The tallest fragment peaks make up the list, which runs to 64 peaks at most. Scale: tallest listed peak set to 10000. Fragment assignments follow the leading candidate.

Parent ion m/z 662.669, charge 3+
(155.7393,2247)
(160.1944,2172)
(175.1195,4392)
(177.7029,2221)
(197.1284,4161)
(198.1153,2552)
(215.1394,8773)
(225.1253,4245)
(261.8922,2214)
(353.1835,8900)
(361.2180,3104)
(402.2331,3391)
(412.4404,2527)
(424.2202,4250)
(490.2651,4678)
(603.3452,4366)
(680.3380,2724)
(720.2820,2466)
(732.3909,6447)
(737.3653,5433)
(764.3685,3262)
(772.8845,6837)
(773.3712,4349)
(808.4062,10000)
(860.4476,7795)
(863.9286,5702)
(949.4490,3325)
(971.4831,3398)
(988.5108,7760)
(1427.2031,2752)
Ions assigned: {"y1 +R": 175.1195, "y3 +SV": 361.2180, "y4 +E": 490.2651, "y5 +L": 603.3452, "y6 +E": 732.3909, "y7 +Q": 860.4476, "y8 +Q": 988.5108, "y11++ +ENK": 680.3380, "y12++ +N": 737.3653, "y13++ +A": 772.8845, "y14++ +A": 808.4062, "y8-NH3": 971.4831, "y13-NH3++": 764.3685, "y15-NH3++": 863.9286, "b2-H2O": 225.1253, "b3-H2O": 353.1835, "b4-H2O": 424.2202, "a2": 215.1394}
Candidate: ELQAANENKQQELESVR
Confidence: near certain, 99%
Other contenders: none found
PTMs: none
Calculated monoisotopic mass: 1984.9814 Da
Matched intensity: 75%
Backbone bonds with an ion: 11 of 16
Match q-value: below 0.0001
Protein's organism: Mus musculus
Observed mass: 1984.985 Da

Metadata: Sample source (organism): Mus musculus. Enzyme used for proteolysis: trypsin. Acquisition: HCD on Orbitrap Exploris 480.